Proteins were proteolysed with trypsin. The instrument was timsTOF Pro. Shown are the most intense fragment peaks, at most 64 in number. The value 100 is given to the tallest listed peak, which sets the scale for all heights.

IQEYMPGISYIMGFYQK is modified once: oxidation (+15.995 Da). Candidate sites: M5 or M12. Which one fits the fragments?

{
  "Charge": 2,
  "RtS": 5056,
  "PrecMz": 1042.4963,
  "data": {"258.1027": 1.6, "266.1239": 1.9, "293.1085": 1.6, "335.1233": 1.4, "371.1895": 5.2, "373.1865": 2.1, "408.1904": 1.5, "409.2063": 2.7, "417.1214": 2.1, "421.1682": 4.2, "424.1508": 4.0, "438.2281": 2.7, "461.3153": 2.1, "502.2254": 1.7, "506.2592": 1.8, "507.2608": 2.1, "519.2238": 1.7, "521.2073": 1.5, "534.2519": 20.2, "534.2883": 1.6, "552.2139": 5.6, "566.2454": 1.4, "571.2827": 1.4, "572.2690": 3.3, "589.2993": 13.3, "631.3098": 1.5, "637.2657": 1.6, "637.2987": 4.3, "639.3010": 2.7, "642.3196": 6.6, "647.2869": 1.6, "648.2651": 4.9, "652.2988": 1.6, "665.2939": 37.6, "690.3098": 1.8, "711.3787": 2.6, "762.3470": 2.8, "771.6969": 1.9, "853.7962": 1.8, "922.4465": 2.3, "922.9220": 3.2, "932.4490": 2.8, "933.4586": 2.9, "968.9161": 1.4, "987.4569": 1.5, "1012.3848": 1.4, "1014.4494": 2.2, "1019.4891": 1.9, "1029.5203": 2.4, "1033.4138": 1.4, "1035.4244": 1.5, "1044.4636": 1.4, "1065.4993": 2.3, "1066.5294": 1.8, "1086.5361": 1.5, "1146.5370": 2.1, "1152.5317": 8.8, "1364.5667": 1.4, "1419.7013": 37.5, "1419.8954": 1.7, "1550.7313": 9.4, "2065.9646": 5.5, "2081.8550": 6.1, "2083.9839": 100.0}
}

The site turns out to be M12: IQEYMPGISYIM[Oxidation]GFYQK. There is a fit between b5 at 665.2939, y9 at 1152.5317 and y12 at 1419.7013 and M12, and none between b5 at 665.2939, y9 at 1152.5317 and y12 at 1419.7013 and M5.

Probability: 99%
Labelled peaks: precursor at 2083.9839, b5 at 665.2939, y12 at 1419.7013, b4 at 534.2519, y13 at 1550.7313, y9 at 1152.5317, y5 at 642.3196, b3 at 371.1895, b5-NH3 at 648.2651, a5 at 637.2987, int QEY at 421.1682, int EYM at 424.1508, b8 13C at 933.4586, b6 at 762.3470, b8 at 932.4490, y3 at 438.2281, y8 at 1065.4993, b9 at 1019.4891, a4 at 506.2592, b5-H2O at 647.2869, int EYMP at 521.2073